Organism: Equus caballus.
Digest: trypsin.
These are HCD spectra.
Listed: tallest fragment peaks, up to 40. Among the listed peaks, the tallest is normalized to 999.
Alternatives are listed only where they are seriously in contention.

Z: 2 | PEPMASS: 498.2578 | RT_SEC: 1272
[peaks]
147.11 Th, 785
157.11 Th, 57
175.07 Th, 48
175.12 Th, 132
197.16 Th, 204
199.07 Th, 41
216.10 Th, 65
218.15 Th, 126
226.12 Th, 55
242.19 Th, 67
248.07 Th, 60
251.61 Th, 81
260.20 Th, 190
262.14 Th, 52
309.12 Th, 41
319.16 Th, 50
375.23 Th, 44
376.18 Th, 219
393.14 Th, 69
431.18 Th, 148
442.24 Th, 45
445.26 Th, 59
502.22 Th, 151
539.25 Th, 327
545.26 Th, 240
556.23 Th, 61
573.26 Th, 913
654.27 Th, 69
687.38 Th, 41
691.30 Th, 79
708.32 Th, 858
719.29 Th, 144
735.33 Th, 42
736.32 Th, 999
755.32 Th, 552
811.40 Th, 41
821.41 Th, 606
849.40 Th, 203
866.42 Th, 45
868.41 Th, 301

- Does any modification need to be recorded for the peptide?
  Yes, list carbamidomethylation on C3.

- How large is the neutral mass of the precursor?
  Result 994.501 Da; calc: (m/z − 1.00728) × 2.

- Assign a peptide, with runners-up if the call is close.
  RNC(cam)AAYLK
Reliability: 99%
Other candidates: n/a

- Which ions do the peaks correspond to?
  y1 = 147.11 | y2 = 260.20 | b3 = 431.18 | b4 = 502.22 | b4 2+ = 251.61 | b5 = 573.26 | b6 = 736.32 | b7 = 849.40 | y2-H2O = 242.19 | b5-NH3 = 556.23 | b6-NH3 = 719.29 | a5 = 545.26 | a6 = 708.32 | a7 = 821.41

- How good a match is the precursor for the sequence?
  Calculation gives m/z 498.2582, hence an error of -0.8 ppm.

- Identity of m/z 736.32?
  It is b6 at m/z 736.32: the first 6 residues (RNCAAY), charge 1+.

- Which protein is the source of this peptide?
  Myosin heavy chain 14 (MYH14, A0A9L0STC4), residues 924 to 931 (not unique: other genes encoding it, 3).

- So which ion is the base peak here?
  mz=736.32; ion=b6; description=the first 6 residues (RNCAAY), charge 1+